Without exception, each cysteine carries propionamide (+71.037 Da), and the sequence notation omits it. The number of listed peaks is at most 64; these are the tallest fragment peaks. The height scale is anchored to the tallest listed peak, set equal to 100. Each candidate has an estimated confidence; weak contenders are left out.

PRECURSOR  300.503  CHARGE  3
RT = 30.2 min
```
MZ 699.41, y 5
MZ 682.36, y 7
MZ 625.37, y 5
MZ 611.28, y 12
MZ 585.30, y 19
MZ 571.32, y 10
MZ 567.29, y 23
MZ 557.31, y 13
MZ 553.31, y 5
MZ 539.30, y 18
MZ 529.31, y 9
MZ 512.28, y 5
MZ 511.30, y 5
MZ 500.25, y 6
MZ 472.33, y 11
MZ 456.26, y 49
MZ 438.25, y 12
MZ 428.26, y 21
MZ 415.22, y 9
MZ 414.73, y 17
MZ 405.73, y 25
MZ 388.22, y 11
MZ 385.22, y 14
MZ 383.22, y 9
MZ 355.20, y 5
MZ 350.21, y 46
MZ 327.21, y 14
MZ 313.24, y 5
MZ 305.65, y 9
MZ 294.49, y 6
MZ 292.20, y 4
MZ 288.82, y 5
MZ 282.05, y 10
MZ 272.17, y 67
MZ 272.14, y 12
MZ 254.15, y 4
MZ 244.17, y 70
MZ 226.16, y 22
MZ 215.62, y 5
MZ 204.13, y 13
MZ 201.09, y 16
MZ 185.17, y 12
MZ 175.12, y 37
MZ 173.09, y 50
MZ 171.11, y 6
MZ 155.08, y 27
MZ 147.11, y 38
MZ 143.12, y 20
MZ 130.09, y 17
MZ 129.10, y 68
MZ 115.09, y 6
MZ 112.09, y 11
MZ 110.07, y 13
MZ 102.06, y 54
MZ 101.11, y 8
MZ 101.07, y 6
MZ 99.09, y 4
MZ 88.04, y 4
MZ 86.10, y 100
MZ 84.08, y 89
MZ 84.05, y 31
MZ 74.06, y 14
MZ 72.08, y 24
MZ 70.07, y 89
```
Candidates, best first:
1. AEGIREPK [firm, 99%]
Modified residues: none
Theoretical neutral mass: 898.4872 Da
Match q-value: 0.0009
From protein: 28S rRNA (cytosine(4447)-C(5))-methyltransferase (NOP2, P46087)
Measured neutral mass: 898.487 Da
Peak annotations:
immonium P 70.07
y1^2+ 74.06
immonium E-H2O 84.05
immonium K-NH3 84.08
immonium L/I 86.10
immonium K 101.11
immonium E 102.06
immonium R-NH3 112.09
y1-H2O 129.10
y1-NH3 130.09
y1 147.11
a2 173.09
b2 201.09
y2-H2O 226.16
y2 244.17
internal-GIR 327.21
y6^2+ 350.21
y3-H2O 355.20
y7-H2O^2+ 405.73
y7^2+ 414.73
internal-EGIR 456.26
y4-H2O 511.30
y4-NH3 512.28
y4 529.31
y5-NH3 625.37
y6 699.41

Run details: Biological source: Homo sapiens. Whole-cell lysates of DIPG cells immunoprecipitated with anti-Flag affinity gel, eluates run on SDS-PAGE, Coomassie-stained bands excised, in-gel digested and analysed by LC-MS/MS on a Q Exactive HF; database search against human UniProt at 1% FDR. The sample: material: anti-Flag immunoprecipitate from whole-cell lysate; extract: Flag affinity pull-down, SDS-PAGE gel bands. Digestion enzyme: trypsin. Fragmentation was carried out by HCD, with Q Exactive HF as the instrument.